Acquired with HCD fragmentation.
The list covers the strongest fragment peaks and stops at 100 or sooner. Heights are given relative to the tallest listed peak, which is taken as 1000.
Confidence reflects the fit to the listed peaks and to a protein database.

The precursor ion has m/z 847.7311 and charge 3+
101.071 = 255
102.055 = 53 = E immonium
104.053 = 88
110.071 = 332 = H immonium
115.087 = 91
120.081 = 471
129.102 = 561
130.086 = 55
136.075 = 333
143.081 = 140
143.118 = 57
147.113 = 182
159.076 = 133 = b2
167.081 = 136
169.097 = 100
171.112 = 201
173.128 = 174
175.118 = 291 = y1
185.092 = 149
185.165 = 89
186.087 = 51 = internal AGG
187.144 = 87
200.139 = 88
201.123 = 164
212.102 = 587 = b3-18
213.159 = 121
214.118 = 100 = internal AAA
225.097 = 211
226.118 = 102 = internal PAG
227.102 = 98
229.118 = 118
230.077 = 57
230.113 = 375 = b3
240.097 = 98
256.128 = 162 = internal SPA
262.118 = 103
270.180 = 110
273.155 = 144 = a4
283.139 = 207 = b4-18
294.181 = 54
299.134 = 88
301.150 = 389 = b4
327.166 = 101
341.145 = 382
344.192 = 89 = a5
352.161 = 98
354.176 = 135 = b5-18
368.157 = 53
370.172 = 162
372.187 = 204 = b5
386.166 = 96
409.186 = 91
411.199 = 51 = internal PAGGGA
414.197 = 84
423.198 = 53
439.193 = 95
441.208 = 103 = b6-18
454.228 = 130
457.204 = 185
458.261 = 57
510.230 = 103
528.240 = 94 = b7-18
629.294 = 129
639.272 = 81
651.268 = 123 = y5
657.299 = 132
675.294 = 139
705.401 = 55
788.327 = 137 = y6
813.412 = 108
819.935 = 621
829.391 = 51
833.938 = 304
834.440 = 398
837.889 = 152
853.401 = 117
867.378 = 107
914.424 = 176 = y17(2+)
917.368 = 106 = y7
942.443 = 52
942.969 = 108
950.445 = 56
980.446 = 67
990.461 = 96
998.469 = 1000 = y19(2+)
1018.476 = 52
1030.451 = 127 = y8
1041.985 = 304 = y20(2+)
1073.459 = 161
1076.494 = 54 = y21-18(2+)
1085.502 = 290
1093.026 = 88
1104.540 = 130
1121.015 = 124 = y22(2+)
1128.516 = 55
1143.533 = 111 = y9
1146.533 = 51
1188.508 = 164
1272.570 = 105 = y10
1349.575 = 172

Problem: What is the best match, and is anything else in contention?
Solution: ASAAASSPAGGGAEALELLEHC(+57.02)GVC(+57.02)R
Probability: 0.99

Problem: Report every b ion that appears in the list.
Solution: b2, b3, b4 and b5.

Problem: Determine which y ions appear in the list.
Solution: y1, y5, y6, y7, y8, y9, y10, y17, y19, y20 and y22.

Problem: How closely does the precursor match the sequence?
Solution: The calculated m/z equals 847.7322; accordingly, the error equals -1.3 ppm.

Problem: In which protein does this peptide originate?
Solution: Transcription intermediary factor 1-beta (TRIM28, Q13263), residues 44 to 69.